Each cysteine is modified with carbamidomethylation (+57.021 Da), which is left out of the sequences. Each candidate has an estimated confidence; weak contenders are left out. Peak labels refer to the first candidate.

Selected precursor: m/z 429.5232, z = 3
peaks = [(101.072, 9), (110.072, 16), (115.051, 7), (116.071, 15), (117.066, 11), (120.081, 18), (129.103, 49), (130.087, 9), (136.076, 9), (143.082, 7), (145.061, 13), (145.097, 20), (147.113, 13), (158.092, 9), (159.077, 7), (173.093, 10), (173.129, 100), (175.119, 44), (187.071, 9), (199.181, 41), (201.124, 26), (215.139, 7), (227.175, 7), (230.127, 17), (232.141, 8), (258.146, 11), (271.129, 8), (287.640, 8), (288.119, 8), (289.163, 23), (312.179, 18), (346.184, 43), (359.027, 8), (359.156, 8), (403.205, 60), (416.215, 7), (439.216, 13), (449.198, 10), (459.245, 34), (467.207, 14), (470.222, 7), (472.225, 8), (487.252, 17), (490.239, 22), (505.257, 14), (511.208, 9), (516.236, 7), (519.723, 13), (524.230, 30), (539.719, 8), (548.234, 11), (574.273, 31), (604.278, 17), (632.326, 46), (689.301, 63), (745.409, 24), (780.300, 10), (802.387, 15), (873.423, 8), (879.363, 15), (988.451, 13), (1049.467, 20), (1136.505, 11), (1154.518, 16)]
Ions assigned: y1+ +R = 175.119, y2+ +G = 232.141, y3+ +G = 289.163, y4+ +G = 346.184, y5+ +G = 403.205, y6+ +S = 490.239, b2+ +SL = 201.124, b4+ +LE(al) = 467.207, b5+ +G = 524.230, y1-NH3+ = 158.092, y6-H2O+ = 472.225, b4-H2O+ = 449.198, a2+ = 173.129, a4+ = 439.216
Hits:
- SLLEGEGSSGGGGR + an aluminium ion in place of three protons (+23.958 Da) (site open): 90%
Protein match: Keratin, type I cytoskeletal 10 (KRT10, P13645); Organism: Homo sapiens; Observed mass: 1285.548 Da

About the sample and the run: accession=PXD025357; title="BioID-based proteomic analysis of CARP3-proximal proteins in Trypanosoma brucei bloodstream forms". Sample species: Trypanosoma brucei. Sample conditions: material: cells; time: bloodstream form. The proteins were cleaved with trypsin. The experiment used Q Exactive as its mass spectrometer. Multiply charged fragments may be listed at their singly charged m/z, since the data were charge-deconvoluted.